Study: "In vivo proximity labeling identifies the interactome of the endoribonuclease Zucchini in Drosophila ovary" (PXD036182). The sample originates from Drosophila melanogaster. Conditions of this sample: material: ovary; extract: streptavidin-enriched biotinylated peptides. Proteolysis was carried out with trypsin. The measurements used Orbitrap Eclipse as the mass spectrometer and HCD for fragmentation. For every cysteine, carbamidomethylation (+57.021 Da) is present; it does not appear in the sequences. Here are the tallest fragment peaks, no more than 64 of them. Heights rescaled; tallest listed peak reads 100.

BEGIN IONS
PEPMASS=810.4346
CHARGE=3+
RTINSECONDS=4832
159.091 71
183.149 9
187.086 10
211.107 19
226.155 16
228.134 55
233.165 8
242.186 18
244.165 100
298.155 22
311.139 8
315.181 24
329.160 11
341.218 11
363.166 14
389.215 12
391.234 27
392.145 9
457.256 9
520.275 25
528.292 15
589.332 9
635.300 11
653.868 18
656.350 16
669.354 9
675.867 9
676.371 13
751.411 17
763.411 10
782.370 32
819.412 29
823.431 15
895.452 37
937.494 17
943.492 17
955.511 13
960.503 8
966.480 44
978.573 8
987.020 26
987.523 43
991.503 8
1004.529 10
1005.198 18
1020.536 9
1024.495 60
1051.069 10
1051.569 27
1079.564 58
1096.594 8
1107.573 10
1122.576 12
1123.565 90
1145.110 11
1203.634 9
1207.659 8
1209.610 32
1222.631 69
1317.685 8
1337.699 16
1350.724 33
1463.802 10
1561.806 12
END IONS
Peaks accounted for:
244.17 → y2
391.23 → y3
520.28 → y4
635.30 → y5
782.37 → y6
895.45 → y7
1024.50 → y8
1123.57 → y9
1222.63 → y10
1350.72 → y11
675.87 → y11 2+
1463.80 → y12
987.02 → y16 2+
1051.07 → y17 2+
329.16 → b3
457.26 → b4
528.29 → b5
656.35 → b6
819.41 → b7
966.48 → b8
1079.56 → b9
1207.66 → b10
653.87 → b11 2+
955.51 → b16 2+
226.16 → y2-H2O
1051.57 → a9
242.19 → internal-IK
311.14 → internal-YF
315.18 → internal-WK
363.17 → internal-AQY
392.15 → internal-FDE
159.09 → imm(W)
676.37 → y11 2+ isotope
987.52 → y16 2+ isotope
Interpretation: AAWKAQYFIKVVELFDEFPK
Match confidence: almost certain
Modifications: none
Chemical formula: C120H173N25O29
Intensity explained: 71%
Bonds covered: 16 of 19
Protein's organism: Drosophila melanogaster
Order not fixed by the main ion series: A1-W3, P19-K20
Probable co-eluting peptide: VQLASAVEAERYILNMIKSGEIYASINQK (4+), giving b2 228.13, b3 341.22, y3 389.22, y5 589.33, y7 823.43, y10 1122.58, y11 1209.61, y12 1337.70